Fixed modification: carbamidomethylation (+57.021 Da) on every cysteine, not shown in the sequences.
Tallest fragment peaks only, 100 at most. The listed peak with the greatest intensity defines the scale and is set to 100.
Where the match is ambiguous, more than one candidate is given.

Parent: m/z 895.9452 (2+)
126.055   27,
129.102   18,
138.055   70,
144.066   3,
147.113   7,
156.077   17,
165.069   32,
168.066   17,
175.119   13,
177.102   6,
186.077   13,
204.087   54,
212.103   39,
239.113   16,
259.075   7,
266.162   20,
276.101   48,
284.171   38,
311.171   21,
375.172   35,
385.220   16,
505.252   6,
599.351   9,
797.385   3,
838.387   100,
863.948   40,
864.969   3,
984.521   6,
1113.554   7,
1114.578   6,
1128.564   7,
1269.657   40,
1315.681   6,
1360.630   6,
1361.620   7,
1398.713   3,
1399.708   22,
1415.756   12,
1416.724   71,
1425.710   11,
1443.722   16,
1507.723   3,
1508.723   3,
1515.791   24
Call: M(ox)QVFGVENRDTLTHK
Match probability: 99%
Close rivals: none found
Cleavages seen: 9 of 14; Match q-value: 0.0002; Neutral mass: 1789.876 Da; Order not fixed by the main ion series: M1-Q2, G5-V6, N8-D10, T11-L12
Assignments: 129.102 is y1-H2O; 147.113 is y1; 212.103 is b2-CH4SO; 259.075 is b2-NH3; 266.162 is y2-H2O; 276.101 is b2; 284.171 is y2; 311.171 is b3-CH4SO; 375.172 is b3; 385.220 is y3; 599.351 is y5; 863.948 is p-CH4SO++; 984.521 is y8; 1113.554 is y9; 1269.657 is y11; 1398.713 is y12-H2O; 1399.708 is y12-NH3; 1416.724 is y12; 1443.722 is b13-CH4SO; 1507.723 is b13; 1508.723 is b13 isotope; 1515.791 is y13

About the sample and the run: The material is from Arabidopsis thaliana. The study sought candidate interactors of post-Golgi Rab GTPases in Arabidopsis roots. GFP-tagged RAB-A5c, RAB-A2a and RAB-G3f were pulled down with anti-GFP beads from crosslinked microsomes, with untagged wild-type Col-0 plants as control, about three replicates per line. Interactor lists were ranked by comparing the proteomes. The proteins were cleaved with trypsin. Measurements were performed with Q Exactive as the instrument.